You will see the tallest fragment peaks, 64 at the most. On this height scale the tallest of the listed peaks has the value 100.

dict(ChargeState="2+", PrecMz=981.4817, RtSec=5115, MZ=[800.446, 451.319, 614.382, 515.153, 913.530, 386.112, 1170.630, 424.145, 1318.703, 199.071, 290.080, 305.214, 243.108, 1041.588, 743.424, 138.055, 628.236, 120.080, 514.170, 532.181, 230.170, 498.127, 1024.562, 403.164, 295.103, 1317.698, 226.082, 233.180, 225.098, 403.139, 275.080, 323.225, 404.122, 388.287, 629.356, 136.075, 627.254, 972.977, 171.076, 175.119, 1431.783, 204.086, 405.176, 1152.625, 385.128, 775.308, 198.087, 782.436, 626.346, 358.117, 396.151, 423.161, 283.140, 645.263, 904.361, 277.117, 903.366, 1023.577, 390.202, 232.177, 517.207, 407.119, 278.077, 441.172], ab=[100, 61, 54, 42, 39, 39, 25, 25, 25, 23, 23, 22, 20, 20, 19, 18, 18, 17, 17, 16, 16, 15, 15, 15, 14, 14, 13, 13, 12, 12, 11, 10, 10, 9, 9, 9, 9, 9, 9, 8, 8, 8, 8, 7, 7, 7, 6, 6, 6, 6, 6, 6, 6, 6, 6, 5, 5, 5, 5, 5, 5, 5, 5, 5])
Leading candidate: QNC(cam)ELFEQLGEYK(tmtpro)
Reliability: confident
PTMs: carbamidomethylation on C3 and a TMTpro tag on K13; Theoretical neutral mass: 1960.9525 Da; Precursor mass error: -1.9 ppm; Matched intensity: 73%; Backbone bonds with an ion: 11 of 12; Order not shown by the fragments: Q1-N2
Assignments:
120.08	imm F
136.08	imm Y
225.10	b2-18
226.08	b2-17
243.11	b2
275.08	internal-NC(cam)
277.12	internal-FE
290.08	internal-C(cam)E
305.21	tag ion
385.13	b3-18
386.11	b3-17
390.20	internal-ELF
403.14	b3
403.16	internal-C(cam)EL
404.12	internal-NC(cam)E
405.18	internal-FEQ
451.32	y1
514.17	b4-18
515.15	b4-17
517.21	internal-NC(cam)EL
532.18	b4
614.38	y2
627.25	b5-18
628.24	b5-17
645.26	b5
743.42	y3
775.31	b6-17
782.44	y4-18
800.45	y4
903.37	b7-18
904.36	b7-18 isotope
913.53	y5
972.98	prec-17^2
1023.58	y6-18
1024.56	y6-17
1041.59	y6
1152.63	y7-18
1170.63	y7
1317.70	y8

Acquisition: This sample is of Homo sapiens origin. Peptides were produced with trypsin as the protease. Instrument and fragmentation method: Orbitrap Exploris 480, HCD.